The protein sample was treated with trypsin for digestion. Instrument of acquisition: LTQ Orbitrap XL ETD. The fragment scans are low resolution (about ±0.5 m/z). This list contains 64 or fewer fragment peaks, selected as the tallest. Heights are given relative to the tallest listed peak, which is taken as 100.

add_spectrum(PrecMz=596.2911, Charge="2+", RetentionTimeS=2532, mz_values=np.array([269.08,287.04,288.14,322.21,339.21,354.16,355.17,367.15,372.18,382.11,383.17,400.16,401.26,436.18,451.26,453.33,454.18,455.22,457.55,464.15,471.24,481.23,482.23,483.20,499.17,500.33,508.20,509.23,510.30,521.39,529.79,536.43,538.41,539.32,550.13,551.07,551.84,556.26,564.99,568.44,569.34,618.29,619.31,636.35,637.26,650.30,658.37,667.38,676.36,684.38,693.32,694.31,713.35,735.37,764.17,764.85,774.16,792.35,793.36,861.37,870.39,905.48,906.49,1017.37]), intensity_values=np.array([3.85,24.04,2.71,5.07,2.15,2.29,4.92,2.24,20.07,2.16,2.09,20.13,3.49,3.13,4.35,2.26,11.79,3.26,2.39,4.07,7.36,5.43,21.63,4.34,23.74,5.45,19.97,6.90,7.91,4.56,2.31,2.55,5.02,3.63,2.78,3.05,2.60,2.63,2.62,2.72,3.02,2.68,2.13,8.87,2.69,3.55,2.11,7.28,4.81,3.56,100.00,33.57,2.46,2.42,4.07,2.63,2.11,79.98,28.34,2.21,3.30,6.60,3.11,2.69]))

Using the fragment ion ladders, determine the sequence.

Neutral mass 1190.568 Da (precursor m/z 596.2911, 2+).

Reading the y ions from the C-terminus, with water plus a proton (19.018) as the start:
y2 322.21: +303.19 = a gap (could be F + R, or M(+15.99) + R, in either order)
y3 451.26: +129.05 = E
y4 508.20: +56.94 = G
y5 636.35: +128.15 = K/Q
y6 693.32: +56.97 = G
y7 792.35: +99.03 = V
y8 905.48: +113.13 = L/I
Difference between MH+ and the last y ion: 286.09 = a gap, left open

The b series goes from the N-terminus, and its starting value is a proton (1.007):
b(n) 287.04: +286.03 = a gap, left open
b(n) 400.16: +113.12 = L/I
b(n) 499.17: +99.01 = V
b(n) 556.26: +57.09 = G
b(n) 684.38: +128.12 = K/Q
b(n) 870.39: +186.01 = a gap (could be W, or A + D, or E + G, or S + V, in either order)
b(n) 1017.37: +146.98 = F
Remaining mass between the last b ion and MH+ - H2O: 156.19 = R

The steps fix [286.03]LVG(K/Q)GEFR, where a mass stands for residues that they leave open. L = Leu or Ile.

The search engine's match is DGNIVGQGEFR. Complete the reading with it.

286.03 Da is DGN, whose residues add up to 286.091.
The peptide's calculated mass is 1190.568 Da.

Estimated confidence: confident
Interpreted peaks:
269.08: b3-H2O
287.04: b3
322.21: y2
372.18: a4
382.11: b4-H2O
400.16: b4
401.26: b4+i
451.26: y3
471.24: a5
481.23: b5-H2O
482.23: b5-NH3
483.20: b5-NH3+i
499.17: b5
500.33: b5+i
508.20: y4
509.23: y4+i
556.26: b6
618.29: y5-H2O
636.35: y5
637.26: y5+i
667.38: b7-NH3
684.38: b7
693.32: y6
694.31: y6+i
713.35: a8
792.35: y7
793.36: y7+i
870.39: b9
905.48: y8
906.49: y8+i
1017.37: b10